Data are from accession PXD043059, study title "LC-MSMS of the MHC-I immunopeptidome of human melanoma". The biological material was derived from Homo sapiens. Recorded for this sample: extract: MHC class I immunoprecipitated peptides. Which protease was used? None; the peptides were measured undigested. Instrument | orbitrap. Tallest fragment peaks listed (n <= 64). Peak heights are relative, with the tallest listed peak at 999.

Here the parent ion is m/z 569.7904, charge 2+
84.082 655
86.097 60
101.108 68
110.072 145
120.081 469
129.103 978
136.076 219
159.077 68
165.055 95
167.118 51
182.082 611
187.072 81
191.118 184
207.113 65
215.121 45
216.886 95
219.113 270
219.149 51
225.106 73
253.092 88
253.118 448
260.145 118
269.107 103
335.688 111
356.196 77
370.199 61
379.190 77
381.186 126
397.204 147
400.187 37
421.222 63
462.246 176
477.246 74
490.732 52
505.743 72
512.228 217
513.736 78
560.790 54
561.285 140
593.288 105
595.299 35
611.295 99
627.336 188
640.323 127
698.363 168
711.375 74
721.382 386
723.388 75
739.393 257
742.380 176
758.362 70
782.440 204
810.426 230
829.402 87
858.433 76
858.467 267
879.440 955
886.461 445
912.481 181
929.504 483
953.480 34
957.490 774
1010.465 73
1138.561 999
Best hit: KMHDKVFAY
Confidence: firm
Also possible: none
Modifications: none | Formula: C53H79N13O13S | Calculated mass: 1137.5641 Da | Precursor error: +1.9 ppm | Intensity explained: 63% | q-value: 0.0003 | Protein: Low density lipoprotein receptor adapter protein 1 (LDLRAP1, Q5SW96)
Fragment matches:
84.082 655 imm K-NH3
86.097 60 unknown
101.108 68 a(1)
110.072 145 imm H
120.081 469 imm F
129.103 978 unknown
136.076 219 imm Y
159.077 68 unknown
165.055 95 unknown
167.118 51 unknown
182.082 611 y(1)
187.072 81 unknown
191.118 184 internal FA-CO
207.113 65 unknown
215.121 45 unknown
216.886 95 unknown
219.113 270 internal FA
219.149 51 unknown
225.106 73 unknown
253.092 88 internal HD
253.118 448 y(2)
260.145 118 b(2)
269.107 103 internal MH
335.688 111 unknown
356.196 77 unknown
370.199 61 b(6)^2
379.190 77 b(3)-H2O
381.186 126 internal HDK
397.204 147 b(3)
400.187 37 y(3)
421.222 63 unknown
462.246 176 unknown
477.246 74 unknown
490.732 52 unknown
505.743 72 y(8)^2
512.228 217 b(4)
513.736 78 unknown
560.790 54 precursor-H2O^2
561.285 140 precursor-NH3^2
593.288 105 unknown
595.299 35 unknown
611.295 99 unknown
627.336 188 unknown
640.323 127 b(5)
698.363 168 unknown
711.375 74 unknown
721.382 386 b(6)-H2O
723.388 75 unknown
739.393 257 b(6)
742.380 176 y(6)
758.362 70 unknown
782.440 204 unknown
810.426 230 unknown
829.402 87 unknown
858.433 76 unknown
858.467 267 a(7)
879.440 955 y(7)
886.461 445 b(7)
912.481 181 unknown
929.504 483 a(8)
953.480 34 unknown
957.490 774 b(8)
1010.465 73 y(8)
1138.561 999 unknown